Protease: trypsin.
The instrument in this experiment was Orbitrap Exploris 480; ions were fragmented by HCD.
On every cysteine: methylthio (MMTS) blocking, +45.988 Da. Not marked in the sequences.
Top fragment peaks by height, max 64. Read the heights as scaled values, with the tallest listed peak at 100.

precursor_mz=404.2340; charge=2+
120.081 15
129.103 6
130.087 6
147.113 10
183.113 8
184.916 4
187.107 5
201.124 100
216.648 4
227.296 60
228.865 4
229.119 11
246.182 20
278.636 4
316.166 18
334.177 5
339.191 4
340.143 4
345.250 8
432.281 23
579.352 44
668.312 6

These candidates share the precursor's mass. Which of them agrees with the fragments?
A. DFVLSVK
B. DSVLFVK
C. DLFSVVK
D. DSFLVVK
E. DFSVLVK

C, peptide DLFSVVK.

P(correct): 98%
Fragment annotation: a2 201.124, y5 579.352, y4 432.281, y2 246.182, internal FSV-H2O 316.166, F immonium 120.081, b2 229.119, y1 147.113, y3 345.250, y1-H2O 129.103, y1-NH3 130.087, internal FSV 334.177, internal SV 187.107